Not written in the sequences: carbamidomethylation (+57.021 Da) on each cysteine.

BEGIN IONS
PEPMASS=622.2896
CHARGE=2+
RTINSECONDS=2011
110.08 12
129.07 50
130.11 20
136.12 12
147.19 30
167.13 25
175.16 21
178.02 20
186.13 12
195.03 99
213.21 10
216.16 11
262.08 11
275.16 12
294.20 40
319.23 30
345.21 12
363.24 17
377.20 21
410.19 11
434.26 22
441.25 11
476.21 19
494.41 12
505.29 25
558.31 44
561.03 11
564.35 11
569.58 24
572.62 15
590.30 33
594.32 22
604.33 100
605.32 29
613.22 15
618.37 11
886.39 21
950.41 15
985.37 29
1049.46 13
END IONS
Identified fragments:
147.19	y1 +K
262.08	y2 +D
319.23	y3 +G
434.26	y4 +D
505.29	y5 +A
618.37	y6 +L
345.21	y7++ +A
950.41	y9 +M(+15.99)N
1049.46	y10 +V
195.03	b2 +GH
294.20	b3 +V
441.25	b4 +M(+15.99)
129.07	y1-H2O
167.13	a2
613.22	precursor-H2O++
110.08	imm(H)
Rank 1: GHVM(+15.99)NALADGDK, 99%
PTMs: oxidation on M4
Precursor neutral mass: 1242.565 Da

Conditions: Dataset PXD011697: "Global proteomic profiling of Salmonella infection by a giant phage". Biological source: Salmonella phage SPN3US. Conditions of this sample: material: cells; medium: M9CA medium with glucose. Proteins were subjected to digestion with trypsin. The experiment used Orbitrap Fusion Lumos as its mass spectrometer. Low-resolution MS/MS; allow 0.5 m/z on fragment masses.